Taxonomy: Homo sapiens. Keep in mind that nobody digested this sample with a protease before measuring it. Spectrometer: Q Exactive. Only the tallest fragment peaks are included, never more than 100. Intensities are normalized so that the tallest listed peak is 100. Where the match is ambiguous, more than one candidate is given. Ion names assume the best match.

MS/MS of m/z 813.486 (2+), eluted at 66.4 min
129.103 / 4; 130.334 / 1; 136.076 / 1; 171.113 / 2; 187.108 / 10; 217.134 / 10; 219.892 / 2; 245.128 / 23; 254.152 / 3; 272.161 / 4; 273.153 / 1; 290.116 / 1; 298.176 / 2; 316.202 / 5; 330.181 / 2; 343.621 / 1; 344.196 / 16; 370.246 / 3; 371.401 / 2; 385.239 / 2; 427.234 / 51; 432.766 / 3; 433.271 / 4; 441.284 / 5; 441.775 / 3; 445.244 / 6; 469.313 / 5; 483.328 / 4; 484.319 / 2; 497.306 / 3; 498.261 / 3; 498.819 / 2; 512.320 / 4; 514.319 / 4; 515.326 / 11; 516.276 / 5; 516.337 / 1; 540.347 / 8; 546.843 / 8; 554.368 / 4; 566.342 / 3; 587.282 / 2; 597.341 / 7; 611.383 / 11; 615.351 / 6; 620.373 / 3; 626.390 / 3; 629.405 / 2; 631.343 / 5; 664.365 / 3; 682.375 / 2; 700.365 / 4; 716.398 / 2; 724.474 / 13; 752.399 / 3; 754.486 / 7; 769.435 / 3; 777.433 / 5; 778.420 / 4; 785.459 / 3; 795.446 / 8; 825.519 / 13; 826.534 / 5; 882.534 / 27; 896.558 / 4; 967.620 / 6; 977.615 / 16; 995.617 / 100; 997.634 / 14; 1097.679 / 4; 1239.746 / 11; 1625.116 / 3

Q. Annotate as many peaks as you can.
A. 187.108 is y2, 631.343 is y6, 171.113 is b2, 370.246 is b4, 469.313 is b5, 540.347 is b6, 611.383 is b7, 724.474 is b8, 825.519 is b9, 882.534 is b10, 441.775 is b10^2, 995.617 is b11, 546.843 is b12^2, 1239.746 is b13, 620.373 is b13^2, 516.276 is y5-H2O, 432.766 is b10-H2O^2, 977.615 is b11-H2O, 217.134 is int PF-CO, 245.128 is int PF, 254.152 is int LTG-H2O, 272.161 is int LTG, 344.196 is int PFV, 445.244 is int PFVT

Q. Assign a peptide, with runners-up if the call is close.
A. VAAKVAALTGLPFVTAP
How sure: near certain, 99%

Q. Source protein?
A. Fumarate hydratase, mitochondrial (FH, P07954), residues 293 to 309.